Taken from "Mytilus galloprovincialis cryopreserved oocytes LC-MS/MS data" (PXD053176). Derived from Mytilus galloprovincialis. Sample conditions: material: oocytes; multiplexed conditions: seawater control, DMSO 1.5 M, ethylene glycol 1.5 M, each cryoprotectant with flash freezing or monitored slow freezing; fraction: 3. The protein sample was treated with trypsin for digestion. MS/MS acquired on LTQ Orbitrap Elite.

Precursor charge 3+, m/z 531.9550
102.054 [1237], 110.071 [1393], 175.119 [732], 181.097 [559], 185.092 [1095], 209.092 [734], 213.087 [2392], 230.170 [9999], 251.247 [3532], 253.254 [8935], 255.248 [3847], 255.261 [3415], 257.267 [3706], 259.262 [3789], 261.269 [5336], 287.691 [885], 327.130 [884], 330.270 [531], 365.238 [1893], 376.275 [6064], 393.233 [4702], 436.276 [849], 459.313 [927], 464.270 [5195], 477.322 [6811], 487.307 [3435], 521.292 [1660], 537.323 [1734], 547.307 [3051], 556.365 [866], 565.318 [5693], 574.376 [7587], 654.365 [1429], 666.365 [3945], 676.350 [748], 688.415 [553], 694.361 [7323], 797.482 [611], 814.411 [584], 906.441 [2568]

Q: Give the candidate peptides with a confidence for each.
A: {"(+229.16)-YATEPDNPTK(+229.16)": 0.99}

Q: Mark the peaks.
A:
ion	m/z
tag ion	230.170
y3	574.376
b4	694.361
y2	477.322
y1	376.275
b3	565.318
b2	464.270
b1	393.233
a4	666.365
b3-H2O	547.307
b6	906.441
internal PD	213.087
a1	365.238
a3	537.323
immonium E	102.054
internal PD-CO	185.092
y2-H2O	459.313
y3²⁺	287.691
internal PDN	327.130
y3-H2O	556.365
a2	436.276
b4-H2O	676.350
y4	688.415

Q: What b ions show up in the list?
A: b1, b2, b3, b4 and b6.

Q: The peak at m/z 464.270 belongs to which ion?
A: The peak at m/z 464.270 is b2: the first 2 residues (YA), charge 1+.

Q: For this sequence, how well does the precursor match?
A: Calculated m/z: 531.9557; error: -1.3 ppm.